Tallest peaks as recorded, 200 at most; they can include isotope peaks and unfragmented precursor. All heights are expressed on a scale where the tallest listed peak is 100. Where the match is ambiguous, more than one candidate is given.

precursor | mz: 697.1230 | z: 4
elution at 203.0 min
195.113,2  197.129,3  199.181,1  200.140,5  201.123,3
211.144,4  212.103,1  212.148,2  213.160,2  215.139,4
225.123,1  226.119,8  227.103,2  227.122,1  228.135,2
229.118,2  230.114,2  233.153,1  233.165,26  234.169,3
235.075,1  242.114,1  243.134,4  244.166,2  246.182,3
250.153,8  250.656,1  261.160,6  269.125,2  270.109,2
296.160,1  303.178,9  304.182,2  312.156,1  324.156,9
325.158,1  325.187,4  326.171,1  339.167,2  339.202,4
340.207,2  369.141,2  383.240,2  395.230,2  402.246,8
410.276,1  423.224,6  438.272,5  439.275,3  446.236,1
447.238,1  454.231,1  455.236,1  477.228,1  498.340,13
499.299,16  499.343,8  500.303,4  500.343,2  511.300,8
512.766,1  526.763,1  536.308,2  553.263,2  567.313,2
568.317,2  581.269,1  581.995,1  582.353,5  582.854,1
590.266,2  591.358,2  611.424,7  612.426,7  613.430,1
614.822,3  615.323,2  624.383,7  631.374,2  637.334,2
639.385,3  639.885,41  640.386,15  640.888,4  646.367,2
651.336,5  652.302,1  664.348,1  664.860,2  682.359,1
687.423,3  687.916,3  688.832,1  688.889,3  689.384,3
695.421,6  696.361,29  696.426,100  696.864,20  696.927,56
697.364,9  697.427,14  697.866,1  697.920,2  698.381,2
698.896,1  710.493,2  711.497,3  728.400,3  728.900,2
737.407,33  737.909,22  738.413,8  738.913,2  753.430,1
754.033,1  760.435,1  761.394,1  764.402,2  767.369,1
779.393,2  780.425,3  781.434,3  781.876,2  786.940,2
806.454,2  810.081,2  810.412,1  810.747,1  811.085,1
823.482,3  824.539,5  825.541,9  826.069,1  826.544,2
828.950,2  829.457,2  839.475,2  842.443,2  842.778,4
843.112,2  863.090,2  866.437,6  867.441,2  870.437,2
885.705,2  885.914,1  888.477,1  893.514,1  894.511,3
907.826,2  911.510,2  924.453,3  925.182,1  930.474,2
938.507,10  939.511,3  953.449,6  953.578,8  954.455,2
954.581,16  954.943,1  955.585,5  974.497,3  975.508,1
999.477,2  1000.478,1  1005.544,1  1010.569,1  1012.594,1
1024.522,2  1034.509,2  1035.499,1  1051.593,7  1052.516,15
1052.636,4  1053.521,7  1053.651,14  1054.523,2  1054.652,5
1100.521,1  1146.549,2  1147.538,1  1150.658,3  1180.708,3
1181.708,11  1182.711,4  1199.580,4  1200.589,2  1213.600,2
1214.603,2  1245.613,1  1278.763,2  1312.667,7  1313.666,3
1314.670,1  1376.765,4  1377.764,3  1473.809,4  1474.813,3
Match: LFWTLAHSQEVPPEVLDQALGAHVK [very high, 99%]
Formula: C129H197N33O36 | Calculated monoisotopic mass: 2784.4599 Da | Precursor mass error: +1.1 ppm | Explained intensity: 23% | Cleavages seen: 14 of 24 | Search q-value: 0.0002 | Species: Drosophila melanogaster | Measured neutral mass: 2784.463 Da | Order not shown by the fragments: L1-F2, T4-E10, P13-E14, G21-A22, V24-K25
Assignments: 233.165 is a2; 234.169 is a2 M+1; 246.182 is y2; 261.160 is b2; 324.156 is int. PPE; 325.158 is int. PPE M+1; 326.171 is int. EVP; 383.240 is y3; 423.224 is int. EVPP; 454.231 is int. QEVP; 511.300 is y5; 536.308 is int. PPEVL; 624.383 is y6; 651.336 is int. PPEVLD; 695.421 is y7; 728.400 is y14-H2O^2; 728.900 is y14-H2O^2 M+1; 737.407 is y14^2; 737.909 is y14^2 M+1; 738.413 is y14^2 M+2; 738.913 is y14^2 M+3; 780.425 is y22^3; 786.940 is y15^2; 806.454 is y8-NH3; 823.482 is y8; 842.443 is y23^3; 842.778 is y23^3 M+1; 843.112 is y23^3 M+2; 938.507 is y9; 939.511 is y9 M+1; 1051.593 is y10; 1150.658 is y11; 1213.600 is b10; 1214.603 is b10 M+1; 1312.667 is b11; 1313.666 is b11 M+1; 1314.670 is b11 M+2; 1376.765 is y13; 1377.764 is y13 M+1; 1473.809 is y14; 1474.813 is y14 M+1

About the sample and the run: Organism: Drosophila melanogaster. Sample conditions: strain: S2R+; material: cells; genotype: control knockdown (lacZ dsRNA). The proteins underwent trypsin digestion. Tandem mass spectra were obtained on Q Exactive Plus by means of HCD fragmentation.